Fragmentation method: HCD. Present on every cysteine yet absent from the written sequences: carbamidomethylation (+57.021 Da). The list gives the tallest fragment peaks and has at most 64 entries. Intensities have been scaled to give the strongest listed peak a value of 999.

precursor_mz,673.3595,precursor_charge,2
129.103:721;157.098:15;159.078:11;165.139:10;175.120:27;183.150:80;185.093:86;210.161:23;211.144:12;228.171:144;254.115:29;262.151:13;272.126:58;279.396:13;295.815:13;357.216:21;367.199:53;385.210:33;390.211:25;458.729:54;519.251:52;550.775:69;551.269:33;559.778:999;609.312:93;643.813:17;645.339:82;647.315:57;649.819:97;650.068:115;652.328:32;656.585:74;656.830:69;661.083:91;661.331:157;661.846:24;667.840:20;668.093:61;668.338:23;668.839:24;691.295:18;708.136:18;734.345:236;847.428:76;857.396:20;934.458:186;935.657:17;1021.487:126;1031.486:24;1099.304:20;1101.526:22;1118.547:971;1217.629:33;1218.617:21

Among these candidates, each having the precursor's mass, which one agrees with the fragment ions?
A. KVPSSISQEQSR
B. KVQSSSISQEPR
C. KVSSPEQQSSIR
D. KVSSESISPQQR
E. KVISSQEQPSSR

KVPSSISQEQSR, option A.

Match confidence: confident
Peaks accounted for:
175.120 y1
262.151 y2
390.211 y3
519.251 y4
647.315 y5
734.345 y6
847.428 y7
934.458 y8
1021.487 y9
1118.547 y10
559.778 y10(2+)
1217.629 y11
609.312 y11(2+)
228.171 b2
458.729 y8-H2O(2+)
1101.526 y10-NH3
550.775 y10-H2O(2+)
551.269 y10-NH3(2+)
210.161 b2-H2O
211.144 b2-NH3
157.098 PS-CO internal
185.093 PS internal
254.115 PSS-H2O internal
272.126 PSS internal
385.210 PSSI internal